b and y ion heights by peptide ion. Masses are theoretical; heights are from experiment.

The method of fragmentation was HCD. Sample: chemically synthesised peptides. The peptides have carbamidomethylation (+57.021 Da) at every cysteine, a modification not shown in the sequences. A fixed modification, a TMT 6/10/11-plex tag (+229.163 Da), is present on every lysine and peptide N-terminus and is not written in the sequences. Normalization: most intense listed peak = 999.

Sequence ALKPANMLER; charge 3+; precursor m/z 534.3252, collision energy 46
175.119|999 (y1);301.207|569 (b1);304.162|80 (y2);386.278|430 (b3(2+));414.291|340 (b2);417.246|50 (y3);434.805|40 (b4(2+));470.323|280 (b5(2+));527.345|849 (b6(2+));548.286|70 (y4);
592.865|70 (b7(2+));594.342|40 (y8(2+));649.407|20 (b8(2+));650.884|30 (y9(2+));662.329|70 (y5);713.928|30 (b9(2+));733.366|70 (y6);771.549|30 (b3);830.419|490 (y7);1053.682|20 (b6)

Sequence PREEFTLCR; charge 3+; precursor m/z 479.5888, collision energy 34
175.119|999 (y1);224.620|60 (y3(2+));242.166|220 (b2(2+));306.687|140 (b3(2+));335.150|260 (y2);371.208|579 (b4(2+));444.742|170 (b5(2+));448.234|529 (y3);495.266|549 (b6(2+));549.281|609 (y4);
551.808|490 (b7(2+));631.824|480 (b8(2+));696.350|430 (y5);741.409|70 (b4);825.392|120 (y6);954.435|130 (y7)

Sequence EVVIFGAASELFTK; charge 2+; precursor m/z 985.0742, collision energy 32
359.213|410 (b1);376.276|290 (y1);458.281|639 (b2);477.323|300 (y2);557.350|999 (b3);624.392|270 (y3);670.434|959 (b4);737.476|240 (y4);817.502|460 (b5);866.518|120 (y5);
874.524|210 (b6);945.561|240 (b7);953.551|300 (y6);1016.598|180 (b8);1024.588|280 (y7);1095.625|150 (y8);1103.630|80 (b9);1152.646|619 (y9);1232.672|120 (b10);1299.715|739 (y10);
1345.756|140 (b11);1412.799|460 (y11);1492.825|90 (b12);1511.867|310 (y12);1593.873|70 (b13);1610.936|130 (y13)

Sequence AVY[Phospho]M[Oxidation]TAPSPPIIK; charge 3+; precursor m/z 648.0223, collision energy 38
301.207|70 (b1);350.252|240 (y4(2+));376.276|310 (y1);398.778|999 (y5(2+));400.276|140 (b2);489.360|330 (y2);490.821|10 (y7(2+));602.444|130 (y3);643.305|190 (b3);699.497|410 (y4);
790.341|30 (b4);796.549|250 (y5);883.581|40 (y6);891.388|50 (b5);962.426|90 (b6);980.634|100 (y7);1146.510|10 (b8)

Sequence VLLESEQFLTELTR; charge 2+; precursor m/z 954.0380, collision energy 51
175.119|470 (y1);276.167|90 (y2);329.239|999 (b1);389.251|110 (y3);442.323|639 (b2);518.293|40 (y4);555.407|330 (b3);619.341|30 (y5);684.449|350 (b4);732.425|20 (y6);
771.481|160 (b5);879.493|10 (y7);900.524|120 (b6);1007.552|10 (y8);1028.583|50 (b7)

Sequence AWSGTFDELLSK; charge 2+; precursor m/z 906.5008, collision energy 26
301.207|639 (b1);376.276|410 (y1);463.308|649 (y2);487.287|539 (b2);574.319|320 (b3);576.392|330 (y3);631.340|130 (b4);689.476|300 (y4);732.388|210 (b5);756.401|130 (y11(2+));
818.518|999 (y5);879.456|180 (b6);933.545|220 (y6);994.483|889 (b7);1080.614|230 (y7);1123.526|310 (b8);1236.610|280 (b9);1238.683|290 (y9);1325.715|470 (y10);1349.694|350 (b10);
1436.726|200 (b11);1511.794|450 (y11)

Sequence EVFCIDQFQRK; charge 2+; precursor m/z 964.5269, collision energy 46
359.213|999 (b1);376.276|340 (y1);458.281|340 (b2);468.285|20 (y5(2+));532.377|50 (y2);605.350|230 (b3);660.435|20 (y3);765.380|190 (b4);807.504|30 (y4);878.464|40 (b5);
935.562|220 (y5);993.491|150 (b6);1050.589|20 (y6);1121.550|30 (b7);1163.673|20 (y7);1323.704|30 (y8)

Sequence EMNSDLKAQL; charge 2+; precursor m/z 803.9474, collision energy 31
359.213|285 (b1);638.852|571 (b7(2+));674.371|571 (b8(2+));738.400|999 (b9(2+));801.540|571 (y5);806.355|571 (b5)

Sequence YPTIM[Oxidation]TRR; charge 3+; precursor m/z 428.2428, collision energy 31
166.114|160 (y2(2+));175.119|659 (y1);216.638|130 (y3(2+));290.155|20 (y4(2+));331.220|30 (y2);346.697|30 (y5(2+));393.234|939 (b1);432.268|110 (y3);445.747|250 (y7(2+));490.286|40 (b2);
554.805|130 (b7(2+));579.303|60 (y4);591.334|999 (b3);704.418|200 (b4);851.453|10 (b5);890.488|20 (y7)

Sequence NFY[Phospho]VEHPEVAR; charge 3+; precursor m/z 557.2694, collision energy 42
175.119|290 (y1);246.156|60 (y2);286.164|120 (y5(2+));344.213|210 (b1);345.224|260 (y3);354.693|50 (y6(2+));474.267|200 (y4);491.282|470 (b2);550.244|40 (b6(2+));571.320|999 (y5);
663.292|20 (b8(2+));663.798|20 (y10(2+));708.379|100 (y6);734.311|350 (b3);833.380|150 (b4);837.421|40 (y7);936.490|20 (y8);962.422|170 (b5)

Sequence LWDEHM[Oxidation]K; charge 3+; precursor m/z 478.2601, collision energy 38
330.689|175 (y3(2+));343.254|368 (b1);376.276|736 (y1);395.210|35 (y4(2+));455.735|245 (b5(2+));523.311|193 (y2);529.334|123 (b2);644.361|999 (b3);773.403|508 (b4);910.462|18 (b5)

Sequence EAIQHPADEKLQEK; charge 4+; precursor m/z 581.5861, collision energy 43
359.213|350 (b1);376.276|240 (y1);404.729|50 (b5(2+));430.250|999 (b2);505.318|190 (y2);505.964|10 (y9(3+));543.334|879 (b3);546.288|30 (b8(2+));552.363|100 (y5(2+));616.884|210 (y6(2+));
633.377|160 (y3);671.393|769 (b4);674.398|150 (y7(2+));709.916|140 (y8(2+));746.461|100 (y4);758.443|300 (y9(2+));808.451|40 (b5)

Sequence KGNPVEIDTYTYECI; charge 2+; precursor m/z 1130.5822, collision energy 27
292.133|400 (y2);584.238|130 (y4);598.874|120 (b7(2+));656.387|420 (b8(2+));685.286|120 (y5);706.911|300 (b9(2+));758.492|120 (b3);788.443|340 (b10(2+));838.967|629 (b11(2+));920.498|250 (b12(2+));
954.614|160 (b5);985.020|999 (b13(2+));1065.035|529 (b14(2+));1083.656|150 (b6);1196.740|160 (b7);1311.767|170 (b8);1575.878|120 (b10)